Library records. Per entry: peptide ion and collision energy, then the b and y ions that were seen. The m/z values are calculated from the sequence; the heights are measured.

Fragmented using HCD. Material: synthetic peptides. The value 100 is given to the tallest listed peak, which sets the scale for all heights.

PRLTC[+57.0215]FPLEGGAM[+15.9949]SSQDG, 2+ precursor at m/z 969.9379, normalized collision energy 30
191.066	4	y2
254.161	16	b2
319.125	20	y3
367.245	4	b3
406.157	10	y4
468.293	14	b4
493.189	9	y5
557.789	5	b9^2
586.300	5	b10^2
614.811	11	b11^2
628.324	26	b5
640.224	7	y6
650.329	16	b12^2
723.847	6	b13^2
767.363	7	b14^2
775.392	100	b6
810.879	5	b15^2
825.304	12	y9
872.445	10	b7
874.908	4	b16^2
932.422	5	b17^2
954.347	4	y10
985.529	45	b8
1114.571	90	b9
1164.484	17	y12
1171.593	24	b10
1228.614	21	b11
1299.651	41	b12
1311.552	3	y13
1446.687	20	b13
1533.719	6	b14
1620.751	5	b15

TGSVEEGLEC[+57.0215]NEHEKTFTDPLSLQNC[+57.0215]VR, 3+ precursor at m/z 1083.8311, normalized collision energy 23
159.076	2	b2
175.119	6	y1
246.108	11	b3
274.187	1	y2
345.177	7	b4
434.218	1	y3
474.219	11	b5
543.790	16	y9^2
548.261	7	y4
601.303	2	y10^2
603.262	9	b6
660.284	3	b7
676.320	9	y5
773.368	7	b8
789.404	9	y6
839.933	11	y14^2
850.365	7	b15^2
876.436	17	y7
900.889	13	b16^2
902.410	7	b9
904.454	7	y15^2
972.983	8	y16^2
974.423	15	b17^2
989.520	3	y8
1024.947	13	b18^2
1037.505	2	y17^2
1062.441	2	b10
1082.460	92	b19^2
1086.572	100	y9
1094.526	6	y18^2
1174.542	20	y19^2
1187.529	8	b21^2
1201.599	14	y10
1231.045	6	b22^2
1239.063	23	y20^2
1295.605	7	y21^2
1302.647	15	y11
1305.526	2	b12
1324.116	40	y22^2
1351.616	3	b24^2
1388.637	23	y23^2
1442.585	2	b13
1449.715	7	y12
1453.158	24	y24^2
1502.692	3	y25^2
1538.187	1	b27^2
1550.763	6	y13
1571.628	3	b14
1699.723	1	b15

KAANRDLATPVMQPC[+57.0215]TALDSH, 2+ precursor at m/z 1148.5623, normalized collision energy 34
156.077	100	y1
243.109	65	y2
358.136	35	y3
471.220	19	y4
542.257	11	y5
643.305	16	y6
656.347	22	b6
698.872	20	b13^2
840.469	13	b8
900.388	95	y8
941.516	28	b9
1137.637	16	b11
1268.678	27	b12
1396.737	47	b13

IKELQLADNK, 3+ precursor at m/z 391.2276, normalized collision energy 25
147.113	9	y1
186.118	1	b3^2
188.595	1	y3^2
224.114	7	y4^2
242.186	8	b2
242.660	1	b4^2
261.156	74	y2
280.656	8	y5^2
306.689	13	b5^2
344.685	1	y6^2
363.231	3	b6^2
371.229	19	b3
376.183	38	y3
398.750	1	b7^2
401.227	1	y7^2
447.220	100	y4
456.263	1	b8^2
465.748	1	y8^2
484.313	6	b4
529.796	47	y9^2
560.304	57	y5
612.372	17	b5
688.362	2	y6
725.456	3	b6
796.493	1	b7
801.446	2	y7
911.520	1	b8
930.489	3	y8

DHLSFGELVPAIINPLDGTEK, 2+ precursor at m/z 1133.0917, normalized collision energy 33
147.113	5	y1
253.093	100	b2
366.177	75	b3
434.225	21	y4
453.209	26	b4
549.251	14	y5
600.278	8	b5
657.299	12	b6
759.388	56	y7
786.342	50	b7
873.431	29	y8
899.426	52	b8
986.515	18	y9
998.494	56	b9
1267.689	96	y12
1366.758	14	y13
1479.842	7	y14
1665.906	10	y16

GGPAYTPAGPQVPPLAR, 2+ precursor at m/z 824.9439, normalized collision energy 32
175.119	6	y1
212.103	12	b3
246.156	2	y2
283.140	16	b4
439.266	2	y8^2
446.203	8	b5
456.293	4	y4
503.296	1	y10^2
547.251	10	b6
551.822	13	y11^2
553.346	50	y5
602.346	7	y12^2
652.414	4	y6
715.341	1	b8
772.362	3	b9
877.525	11	y8
934.547	14	y9
1005.584	6	y10
1096.542	3	b12
1102.637	100	y11
1203.684	25	y12
1366.748	10	y13
1437.785	2	y14

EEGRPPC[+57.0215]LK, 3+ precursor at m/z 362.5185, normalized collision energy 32
147.113	65	y1
259.092	6	b2
259.144	5	y4^2
260.197	35	y2
285.138	3	b5^2
307.670	28	y5^2
385.721	9	y6^2
414.231	100	y7^2
420.228	43	y3
478.753	14	y8^2
517.280	89	y4
569.268	12	b5
614.333	78	y5
827.456	1	y7

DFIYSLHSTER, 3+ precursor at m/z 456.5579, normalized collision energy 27
175.119	10	y1
263.103	30	b2
304.162	1	y2
315.154	20	y5^2
371.696	11	y6^2
376.187	2	b3
405.209	3	y3
415.212	29	y7^2
492.241	30	y4
496.743	100	y8^2
553.285	60	y9^2
626.820	3	y10^2
629.300	28	y5
742.384	9	y6
829.416	30	y7
992.480	7	y8

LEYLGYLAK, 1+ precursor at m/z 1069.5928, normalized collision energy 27
147.113	3	y1
218.150	6	y2
243.134	8	b2
331.234	40	y3
406.197	24	b3
494.297	32	y4
519.281	7	b4
551.319	70	y5
576.303	29	b5
664.403	42	y6
739.366	100	b6
827.466	57	y7
852.450	51	b7
923.487	37	b8
956.509	7	y8

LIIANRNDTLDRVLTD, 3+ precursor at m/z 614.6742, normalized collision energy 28
134.045	2	y1
227.175	20	b2
235.092	3	y2
340.259	2	b3
348.177	1	y3
411.297	1	b4
455.759	1	b8^2
506.283	1	b9^2
603.346	2	y5
659.341	1	y11^2
698.389	1	b12^2
716.363	6	y12^2
718.373	2	y6
747.923	1	b13^2
751.882	25	y13^2
795.484	1	b7
804.465	5	b14^2
808.424	100	y14^2
831.457	2	y7
854.989	2	b15^2
864.966	7	y15^2
910.510	1	b8
932.505	2	y8
1011.558	1	b9
1161.575	1	y10